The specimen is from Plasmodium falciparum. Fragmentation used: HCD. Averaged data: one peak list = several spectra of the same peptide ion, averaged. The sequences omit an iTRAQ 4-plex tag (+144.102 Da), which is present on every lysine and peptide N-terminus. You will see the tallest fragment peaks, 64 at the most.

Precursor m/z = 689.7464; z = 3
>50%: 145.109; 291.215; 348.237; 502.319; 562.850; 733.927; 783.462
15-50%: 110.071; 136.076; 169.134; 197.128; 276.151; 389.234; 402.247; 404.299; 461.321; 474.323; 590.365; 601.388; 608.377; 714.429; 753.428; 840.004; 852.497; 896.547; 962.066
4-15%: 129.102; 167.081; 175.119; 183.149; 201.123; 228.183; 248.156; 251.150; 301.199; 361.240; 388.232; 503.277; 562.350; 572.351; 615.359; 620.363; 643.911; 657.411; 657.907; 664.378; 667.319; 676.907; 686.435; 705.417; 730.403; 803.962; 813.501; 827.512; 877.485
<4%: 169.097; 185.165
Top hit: MLIVGGIDKVYEIGK
Confidence: 99%
Other possibilities: nothing close
Modifications: only the fixed ones
Elemental formula: C87[13C]9H163N20[15N]3O24S
Explained intensity: 74%
Cleavages seen: 14 of 14
Annotated peaks:
y1 291.215
y2 348.237
y3 461.321
y4 590.365
y5 753.428
y6 852.497
y7²⁺ 562.850
y8²⁺ 620.363
y9²⁺ 676.907
y10²⁺ 705.417
y11²⁺ 733.927
y12²⁺ 783.462
y13²⁺ 840.004
y14²⁺ 896.547
b1 276.151
b2 389.234
b3 502.319
b4 601.388
b9²⁺ 608.377
b10²⁺ 657.907
b12²⁺ 803.962
y4-H2O 572.351
a1 248.156
a2 361.240
a3 474.323
internal-DK 388.232
internal-KVYE 664.378
imm(Y) 136.076
whole tag 145.109